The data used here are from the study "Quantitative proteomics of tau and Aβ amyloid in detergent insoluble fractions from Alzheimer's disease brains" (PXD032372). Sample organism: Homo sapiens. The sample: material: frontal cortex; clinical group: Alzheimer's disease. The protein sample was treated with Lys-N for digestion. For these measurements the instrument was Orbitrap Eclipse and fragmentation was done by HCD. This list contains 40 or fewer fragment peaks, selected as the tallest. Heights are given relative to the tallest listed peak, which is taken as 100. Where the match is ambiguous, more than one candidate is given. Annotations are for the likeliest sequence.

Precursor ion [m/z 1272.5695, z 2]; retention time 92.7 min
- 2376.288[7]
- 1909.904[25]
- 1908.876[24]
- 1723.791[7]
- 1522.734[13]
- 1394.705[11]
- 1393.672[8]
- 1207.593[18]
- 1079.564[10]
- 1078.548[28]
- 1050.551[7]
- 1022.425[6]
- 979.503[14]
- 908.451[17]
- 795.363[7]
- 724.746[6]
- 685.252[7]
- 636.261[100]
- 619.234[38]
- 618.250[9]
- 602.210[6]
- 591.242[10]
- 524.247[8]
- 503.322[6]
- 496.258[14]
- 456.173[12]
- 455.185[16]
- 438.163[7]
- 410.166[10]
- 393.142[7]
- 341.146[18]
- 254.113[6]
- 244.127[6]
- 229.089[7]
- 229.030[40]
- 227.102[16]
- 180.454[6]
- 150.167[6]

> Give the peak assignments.
y3 +NNY at 410.17 | y5 +PE at 636.26 | y9 at 1022.43 | b4 at 496.26 | b7 +PSD at 795.36 | b8 +I at 908.45 | b10 +AV at 1078.55 | b11 +E at 1207.59 | b12 +W at 1393.67 | b13 +E at 1522.73 | b15 +SN at 1723.79 | b17 +GQ at 1908.88 | y3-NH3 at 393.14 | y5-H2O at 618.25 | y5-NH3 at 619.23 | internal PE at 227.10 | internal PEN at 341.15 | internal PENN at 455.19

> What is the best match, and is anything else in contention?
KGFYPSDIAVEWESNGQPENNY (confidence 99%)

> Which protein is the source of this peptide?
Immunoglobulin gamma-1 heavy chain (P0DOX5), residues 372 to 393; number of other genes with the same peptide: 2.

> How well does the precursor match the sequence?
Compared with the calculated m/z (1272.5693), the error amounts to +0.1 ppm.

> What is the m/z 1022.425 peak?
m/z: 1022.425 | Ion: y9 | Description: the last 9 residues (SNGQPENNY), charge 1+